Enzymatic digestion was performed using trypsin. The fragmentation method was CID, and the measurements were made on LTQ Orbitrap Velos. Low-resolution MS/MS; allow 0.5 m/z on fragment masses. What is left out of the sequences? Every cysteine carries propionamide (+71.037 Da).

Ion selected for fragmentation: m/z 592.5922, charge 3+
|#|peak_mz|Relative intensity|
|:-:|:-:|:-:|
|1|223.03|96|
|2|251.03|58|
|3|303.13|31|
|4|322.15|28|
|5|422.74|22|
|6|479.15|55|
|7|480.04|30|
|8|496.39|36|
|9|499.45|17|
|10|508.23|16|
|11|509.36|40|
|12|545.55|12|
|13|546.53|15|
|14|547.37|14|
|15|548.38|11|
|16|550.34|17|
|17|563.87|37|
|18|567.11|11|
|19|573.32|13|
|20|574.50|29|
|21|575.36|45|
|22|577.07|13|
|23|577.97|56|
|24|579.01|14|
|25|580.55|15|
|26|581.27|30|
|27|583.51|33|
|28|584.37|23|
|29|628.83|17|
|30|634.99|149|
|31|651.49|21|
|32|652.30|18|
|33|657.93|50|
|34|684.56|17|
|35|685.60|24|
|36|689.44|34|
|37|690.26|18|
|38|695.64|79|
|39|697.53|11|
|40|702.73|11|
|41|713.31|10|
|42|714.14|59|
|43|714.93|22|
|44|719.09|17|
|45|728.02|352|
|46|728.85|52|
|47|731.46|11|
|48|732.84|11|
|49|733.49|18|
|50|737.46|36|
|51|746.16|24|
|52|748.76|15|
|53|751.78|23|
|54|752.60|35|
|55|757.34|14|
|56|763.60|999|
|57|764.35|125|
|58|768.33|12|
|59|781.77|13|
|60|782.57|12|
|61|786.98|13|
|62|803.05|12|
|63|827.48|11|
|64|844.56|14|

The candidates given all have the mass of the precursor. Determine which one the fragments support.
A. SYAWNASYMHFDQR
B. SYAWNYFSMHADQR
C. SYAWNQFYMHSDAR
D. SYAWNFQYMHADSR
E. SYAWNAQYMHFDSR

SYAWNYFSMHADQR, option B. Matched b and y ions stand at 11 for A, 13 for B, 8 for C, 9 for D and 9 for E.

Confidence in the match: 0.99
Identified fragments: [(223.03, "a2"), (251.03, "b2"), (303.13, "y2"), (322.15, "b3"), (422.74, "y7 2+"), (496.39, "y8 2+"), (577.97, "y9 2+"), (634.99, "y10 2+"), (728.02, "y11 2+"), (737.46, "b12 2+"), (763.60, "y12 2+")]